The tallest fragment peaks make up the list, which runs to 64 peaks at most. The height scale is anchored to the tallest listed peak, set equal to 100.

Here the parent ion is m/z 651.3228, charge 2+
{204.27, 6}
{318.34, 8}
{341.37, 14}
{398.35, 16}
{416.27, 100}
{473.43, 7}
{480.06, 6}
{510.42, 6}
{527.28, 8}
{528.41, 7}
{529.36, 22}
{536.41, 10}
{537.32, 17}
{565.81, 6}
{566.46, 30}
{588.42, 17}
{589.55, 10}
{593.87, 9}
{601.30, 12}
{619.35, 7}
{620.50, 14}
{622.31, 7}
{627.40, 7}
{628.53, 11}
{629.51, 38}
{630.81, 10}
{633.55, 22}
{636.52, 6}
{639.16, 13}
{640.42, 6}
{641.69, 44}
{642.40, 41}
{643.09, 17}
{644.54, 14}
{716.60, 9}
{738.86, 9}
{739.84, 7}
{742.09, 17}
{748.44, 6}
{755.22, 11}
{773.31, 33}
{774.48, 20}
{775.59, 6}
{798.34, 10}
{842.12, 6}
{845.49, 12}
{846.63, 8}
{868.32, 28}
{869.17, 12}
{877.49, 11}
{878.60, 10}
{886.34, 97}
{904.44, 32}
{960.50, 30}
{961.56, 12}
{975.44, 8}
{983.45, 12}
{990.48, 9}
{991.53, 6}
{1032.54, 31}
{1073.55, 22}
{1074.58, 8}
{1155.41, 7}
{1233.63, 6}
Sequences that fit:
1) GLVGAMEDLPN[+0.9840]GK (95%)
Modified residues: deamidation on N11
Monoisotopic mass: 1300.6333 Da
Mass error: -1.7 ppm
Intensity explained: 41%
Neutral mass: 1300.631 Da
Order not fixed by the main ion series: G1-L2, M6-L9, G12-K13
Ion assignments: 416.27 [y4]; 886.34 [b9]; 642.40 [prec-18(2+)]; 773.31 [y7 or b8]; 904.44 [y8]; 1032.54 [y10]; 566.46 [y11(2+)]; 529.36 [y5 or b6]; 398.35 [b5]; 983.45 [b10]; 975.44 [y9]; 627.40 [y6-17]; 640.42 [b7-18]; 204.27 [y2]

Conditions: Organisms in this study: Bathymodiolus thermophilus and Bathymodiolus azoricus. Recorded for this sample: material: gill tissue. Proteolytic enzyme: trypsin. Fragment masses are of low resolution, good to about 0.5 m/z.